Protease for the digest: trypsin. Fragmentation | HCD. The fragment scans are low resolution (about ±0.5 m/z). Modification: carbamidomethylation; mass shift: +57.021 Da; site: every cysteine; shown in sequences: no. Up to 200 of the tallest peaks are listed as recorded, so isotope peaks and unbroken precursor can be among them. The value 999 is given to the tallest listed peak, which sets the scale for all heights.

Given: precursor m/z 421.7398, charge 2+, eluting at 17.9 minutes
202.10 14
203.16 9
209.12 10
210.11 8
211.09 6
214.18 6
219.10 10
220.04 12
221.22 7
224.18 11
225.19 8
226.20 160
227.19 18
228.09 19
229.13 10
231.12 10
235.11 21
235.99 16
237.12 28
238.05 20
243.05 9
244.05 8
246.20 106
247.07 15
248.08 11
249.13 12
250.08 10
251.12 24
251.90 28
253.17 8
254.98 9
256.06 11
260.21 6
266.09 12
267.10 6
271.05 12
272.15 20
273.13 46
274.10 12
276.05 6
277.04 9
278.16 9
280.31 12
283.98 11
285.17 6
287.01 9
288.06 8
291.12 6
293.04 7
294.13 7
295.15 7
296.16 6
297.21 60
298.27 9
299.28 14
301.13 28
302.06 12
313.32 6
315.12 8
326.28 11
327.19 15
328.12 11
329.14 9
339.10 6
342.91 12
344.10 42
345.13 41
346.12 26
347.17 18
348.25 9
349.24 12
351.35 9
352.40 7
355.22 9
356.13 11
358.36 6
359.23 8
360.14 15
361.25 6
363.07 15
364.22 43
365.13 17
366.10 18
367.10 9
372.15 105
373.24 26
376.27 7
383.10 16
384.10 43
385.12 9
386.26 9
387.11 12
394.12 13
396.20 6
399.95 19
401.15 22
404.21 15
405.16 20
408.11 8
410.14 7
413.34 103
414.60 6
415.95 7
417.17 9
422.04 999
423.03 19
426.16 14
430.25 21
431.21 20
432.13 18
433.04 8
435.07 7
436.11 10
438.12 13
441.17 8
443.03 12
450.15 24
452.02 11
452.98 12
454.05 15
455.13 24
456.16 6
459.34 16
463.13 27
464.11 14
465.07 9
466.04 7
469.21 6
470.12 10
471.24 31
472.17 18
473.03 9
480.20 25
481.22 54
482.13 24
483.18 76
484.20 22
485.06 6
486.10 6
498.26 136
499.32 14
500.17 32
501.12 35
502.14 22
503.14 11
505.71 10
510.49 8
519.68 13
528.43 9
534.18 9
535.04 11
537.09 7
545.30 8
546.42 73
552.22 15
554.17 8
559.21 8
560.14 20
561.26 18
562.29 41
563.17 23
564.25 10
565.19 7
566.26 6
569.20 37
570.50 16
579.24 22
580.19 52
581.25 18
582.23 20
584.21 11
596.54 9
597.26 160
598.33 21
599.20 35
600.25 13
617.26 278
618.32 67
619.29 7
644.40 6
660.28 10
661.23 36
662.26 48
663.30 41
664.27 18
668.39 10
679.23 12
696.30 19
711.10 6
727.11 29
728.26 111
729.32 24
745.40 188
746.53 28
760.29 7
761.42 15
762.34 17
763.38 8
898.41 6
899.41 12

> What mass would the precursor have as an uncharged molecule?
Mass (neutral) 841.465 Da, computed as (m/z − 1.00728) × 2.

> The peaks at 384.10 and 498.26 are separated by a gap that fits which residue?
Peak-to-peak difference 114.16; matches asparagine (N), residue mass 114.04.

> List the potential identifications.
PQASNVVK - 0.99

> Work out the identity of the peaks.
226.20 -> b2, 246.20 -> y2, 297.21 -> b3, 384.10 -> b4, 385.12 -> b4 M+1, 480.20 -> b5-H2O, 481.22 -> b5-NH3, 482.13 -> b5-NH3 M+1, 498.26 -> b5, 499.32 -> b5 M+1, 546.42 -> y5, 580.19 -> b6-NH3, 581.25 -> b6-NH3 M+1, 597.26 -> b6, 598.33 -> b6 M+1, 617.26 -> y6, 618.32 -> y6 M+1, 745.40 -> y7, 746.53 -> y7 M+1

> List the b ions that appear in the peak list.
b2, b3, b4, b5 and b6.

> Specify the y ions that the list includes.
y2, y5, y6 and y7.

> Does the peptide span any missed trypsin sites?
Missed cleavages: none.

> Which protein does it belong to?
Cold shock protein CspD (cspD, P51777), residues 58 to 65.